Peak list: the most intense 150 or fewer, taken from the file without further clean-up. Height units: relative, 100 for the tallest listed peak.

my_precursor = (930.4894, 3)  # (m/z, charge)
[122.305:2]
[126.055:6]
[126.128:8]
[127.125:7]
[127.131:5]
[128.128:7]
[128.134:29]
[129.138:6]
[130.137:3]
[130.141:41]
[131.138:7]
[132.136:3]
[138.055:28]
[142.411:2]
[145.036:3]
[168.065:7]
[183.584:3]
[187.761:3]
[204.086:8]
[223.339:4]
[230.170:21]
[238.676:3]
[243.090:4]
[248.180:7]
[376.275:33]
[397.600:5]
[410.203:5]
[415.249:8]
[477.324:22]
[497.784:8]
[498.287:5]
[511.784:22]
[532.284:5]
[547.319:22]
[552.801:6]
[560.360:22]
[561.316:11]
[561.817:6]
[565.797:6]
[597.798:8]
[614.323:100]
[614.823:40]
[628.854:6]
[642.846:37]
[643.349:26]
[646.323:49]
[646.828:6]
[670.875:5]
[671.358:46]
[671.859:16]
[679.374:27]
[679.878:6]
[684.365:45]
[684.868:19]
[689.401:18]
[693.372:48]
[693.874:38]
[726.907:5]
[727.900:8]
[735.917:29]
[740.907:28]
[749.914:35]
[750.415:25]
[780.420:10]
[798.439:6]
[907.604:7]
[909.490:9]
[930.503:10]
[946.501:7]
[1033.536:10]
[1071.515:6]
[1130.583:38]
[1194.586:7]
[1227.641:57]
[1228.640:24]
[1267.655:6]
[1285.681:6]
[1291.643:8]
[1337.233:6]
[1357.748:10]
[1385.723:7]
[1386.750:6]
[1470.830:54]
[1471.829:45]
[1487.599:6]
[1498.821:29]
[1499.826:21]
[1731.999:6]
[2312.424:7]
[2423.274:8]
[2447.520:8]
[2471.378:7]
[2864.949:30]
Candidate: (+229.16)-GQPREPQVYTLPPSQEEM(+15.99)TK(+229.16) [90%]
Mods: a TMT 6/10/11-plex tag on the N-terminus, oxidation on M18 and a TMT 6/10/11-plex tag on K20
Molecular formula: C116[13C]8H199N29[15N]2O39S
Monoisotopic mass: 2788.4471 Da
Precursor mass error: -0.3 ppm
Cleavages seen: 9 of 19
Observed mass: 2788.446 Da
Fragment ions:
- y1, 376.275
- y2, 477.324
- y8, 1194.586
- y8++, 597.798
- y9, 1291.643
- y9++, 646.323
- b2, 415.249
- b7++, 511.784
- b8++, 561.316
- b9++, 642.846
- b10++, 693.372
- b11, 1498.821
- b11++, 749.914
- b12++, 798.439
- y3-CH4SO, 560.360
- y4-CH4SO, 689.401
- y6-CH4SO, 946.501
- y7-CH4SO, 1033.536
- y8-CH4SO++, 565.797
- y9-CH4SO, 1227.641
- y9-CH4SO++, 614.323
- y17-H2O++, 1130.583
- b5-NH3, 780.420
- b8-NH3++, 552.801
- b9-NH3, 1267.655
- b10-H2O++, 684.365
- b11-H2O++, 740.907
- a11, 1470.830
- PPSQ internal, 410.203
- cleaved tag, 230.170
- tag reporter, 126.128
- tag reporter, 127.125
- tag reporter, 127.131
- tag reporter, 128.128
- tag reporter, 128.134
- tag reporter, 129.138
- tag reporter, 130.137
- tag reporter, 130.141
- tag reporter, 131.138
- b8++ isotope, 561.817
- y9-CH4SO++ isotope, 614.823
- b9++ isotope, 643.349
- y9++ isotope, 646.828
- b10-H2O++ isotope, 684.868
- b10++ isotope, 693.874
- b11++ isotope, 750.415
- y9-CH4SO isotope, 1228.640
- a11 isotope, 1471.829
- b11 isotope, 1499.826

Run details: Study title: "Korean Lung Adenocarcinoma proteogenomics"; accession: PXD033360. In terms of species, the sample is from Homo sapiens. Experimental condition: material: lung tissue; clinical group: never-smoker lung adenocarcinoma without EGFR or ALK alteration; extract: tryptic peptides, high-pH reversed-phase fraction, global proteome; fraction: 1. Proteolysis was carried out with trypsin. Spectra were recorded on Q Exactive using HCD fragmentation.